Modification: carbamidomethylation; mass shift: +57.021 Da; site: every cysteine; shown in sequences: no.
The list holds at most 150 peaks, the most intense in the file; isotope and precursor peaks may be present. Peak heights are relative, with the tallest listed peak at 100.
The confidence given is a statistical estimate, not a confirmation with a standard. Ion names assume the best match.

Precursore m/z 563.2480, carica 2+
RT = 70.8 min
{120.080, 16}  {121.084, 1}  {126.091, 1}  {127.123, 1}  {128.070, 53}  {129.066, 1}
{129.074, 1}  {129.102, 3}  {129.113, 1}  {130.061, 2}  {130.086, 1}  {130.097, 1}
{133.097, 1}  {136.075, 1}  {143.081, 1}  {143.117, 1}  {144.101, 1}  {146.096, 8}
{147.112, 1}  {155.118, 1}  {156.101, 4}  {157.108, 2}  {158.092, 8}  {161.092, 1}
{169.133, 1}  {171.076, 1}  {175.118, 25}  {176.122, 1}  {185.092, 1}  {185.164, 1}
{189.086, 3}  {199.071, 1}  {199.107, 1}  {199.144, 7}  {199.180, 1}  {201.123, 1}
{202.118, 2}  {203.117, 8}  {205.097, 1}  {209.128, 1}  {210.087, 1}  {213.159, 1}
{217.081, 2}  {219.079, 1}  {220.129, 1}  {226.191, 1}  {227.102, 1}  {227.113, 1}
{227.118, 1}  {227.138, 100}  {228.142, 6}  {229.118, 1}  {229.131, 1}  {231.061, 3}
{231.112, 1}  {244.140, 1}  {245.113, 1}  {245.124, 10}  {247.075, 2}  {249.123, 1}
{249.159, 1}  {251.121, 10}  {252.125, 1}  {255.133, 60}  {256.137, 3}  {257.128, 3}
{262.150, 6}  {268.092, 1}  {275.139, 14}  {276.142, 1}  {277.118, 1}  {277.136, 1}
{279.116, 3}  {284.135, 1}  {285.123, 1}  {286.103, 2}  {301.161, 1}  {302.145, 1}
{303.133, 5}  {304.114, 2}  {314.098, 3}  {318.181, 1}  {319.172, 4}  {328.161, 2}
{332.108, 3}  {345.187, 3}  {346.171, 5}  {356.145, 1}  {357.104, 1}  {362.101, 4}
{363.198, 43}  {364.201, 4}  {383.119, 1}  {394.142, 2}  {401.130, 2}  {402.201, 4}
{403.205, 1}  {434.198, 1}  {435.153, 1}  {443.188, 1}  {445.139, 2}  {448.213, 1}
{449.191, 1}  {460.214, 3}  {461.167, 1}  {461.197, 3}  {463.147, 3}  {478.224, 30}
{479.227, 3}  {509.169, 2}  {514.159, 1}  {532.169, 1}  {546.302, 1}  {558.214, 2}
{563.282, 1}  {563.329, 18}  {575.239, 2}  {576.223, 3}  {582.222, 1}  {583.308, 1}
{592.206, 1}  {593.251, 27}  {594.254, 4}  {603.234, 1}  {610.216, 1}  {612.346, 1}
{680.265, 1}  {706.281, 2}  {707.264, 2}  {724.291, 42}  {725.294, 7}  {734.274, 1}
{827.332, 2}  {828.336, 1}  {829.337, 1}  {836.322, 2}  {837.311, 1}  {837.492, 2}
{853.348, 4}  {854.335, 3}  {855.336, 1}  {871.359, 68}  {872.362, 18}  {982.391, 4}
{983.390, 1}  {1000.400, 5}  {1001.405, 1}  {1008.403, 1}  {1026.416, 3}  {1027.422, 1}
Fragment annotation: imm(F) (120.08), imm(F) isotope (121.08), b1+ (126.09), imm(R) (129.11), y1-H2O+ (157.11), y1-NH3+ (158.09), internal TS-CO (161.09), internal TS-H2O (171.08), y1+ (175.12), y1+ isotope (176.12), internal TS (189.09), internal DT-H2O (199.07), internal DT (217.08), internal MD-CO (219.08), a2+ (227.14), a2+ isotope (228.14), internal DD (231.06), y2-H2O+ (244.14), y2-NH3+ (245.12), internal MD (247.08), internal EF-CO (249.12), internal FM-CO (251.12), internal FM-CO isotope (252.13), b2+ (255.13), b2+ isotope (256.14), y2+ (262.15), internal EF (277.12), internal FM (279.12), internal DTS-H2O (286.10), internal DTS (304.11), internal DDT-H2O (314.10), internal DDT (332.11), y3-H2O+ (345.19), y3-NH3+ (346.17), internal MDD (362.10), y3+ (363.20), y3+ isotope (364.20), internal FMD (394.14), b3+ (402.20), b3+ isotope (403.21), y4-H2O+ (460.21), y4-NH3+ (461.20), internal MDDT (463.15), y4+ (478.22), y4+ isotope (479.23), internal FMDD (509.17), y5-H2O+ (575.24), y5-NH3+ (576.22), y5+ (593.25), y5+ isotope (594.25), y6-H2O+ (706.28), y6-NH3+ (707.26), y6+ (724.29), y6+ isotope (725.29), y7-H2O+ (853.35), y7-NH3+ (854.34), y7-NH3+ isotope (855.34), y7+ (871.36), y7+ isotope (872.36), y8-H2O+ (982.39), y8-H2O+ isotope (983.39), y8+ (1000.40), y8+ isotope (1001.41)
Proposed peptide: (+26.02)-VEFMDDTSR
Reliability: very likely
Calculated mass: 1124.4808 Da; Error: +0.6 ppm; Matched intensity: 74%; Bonds covered: 8 of 8; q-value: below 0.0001; Protein match: Small ribosomal subunit protein eS28 (RPS28, P62857); Protein positions: 32-40; Residues whose order the peaks leave open: none

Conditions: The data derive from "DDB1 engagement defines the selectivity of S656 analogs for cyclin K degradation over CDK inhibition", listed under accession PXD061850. This one is from Homo sapiens. Recorded for this sample: strain: OCI-AML5; material: cells. The digesting enzyme was trypsin. The mass spectrometer used was Q Exactive HF, with HCD as the fragmentation method.